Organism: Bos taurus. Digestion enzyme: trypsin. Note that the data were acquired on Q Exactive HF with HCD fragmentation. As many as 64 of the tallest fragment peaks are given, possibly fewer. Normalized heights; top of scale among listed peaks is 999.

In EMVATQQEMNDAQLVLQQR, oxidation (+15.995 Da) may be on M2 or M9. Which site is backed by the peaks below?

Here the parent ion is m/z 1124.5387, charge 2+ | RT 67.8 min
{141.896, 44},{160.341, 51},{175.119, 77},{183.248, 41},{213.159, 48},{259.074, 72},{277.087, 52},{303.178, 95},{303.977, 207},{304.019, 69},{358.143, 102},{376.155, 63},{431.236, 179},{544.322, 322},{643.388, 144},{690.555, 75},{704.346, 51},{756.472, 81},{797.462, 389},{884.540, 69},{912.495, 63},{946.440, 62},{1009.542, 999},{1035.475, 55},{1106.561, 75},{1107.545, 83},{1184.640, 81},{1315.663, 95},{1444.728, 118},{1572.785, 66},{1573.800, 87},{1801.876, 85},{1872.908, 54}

Position of the modification: M2. Written out: EM[Oxidation]VATQQEMNDAQLVLQQR. ion(s): y11 at 1315.663, y12 at 1444.728 and y15 at 1801.876 | fits: M2 | does not fit: M9.

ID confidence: high
What each peak is: [(544.322, "y4"), (431.236, "y3"), (643.388, "y5"), (1444.728, "y12"), (358.143, "b3-H2O"), (303.178, "y2"), (1315.663, "y11"), (1573.800, "y13 13C"), (1801.876, "y15"), (1184.640, "y10"), (756.472, "y6"), (175.119, "y1"), (259.074, "b2-H2O"), (884.540, "y7"), (1572.785, "y13"), (376.155, "b3"), (1872.908, "y16"), (277.087, "b2"), (213.159, "LV internal")]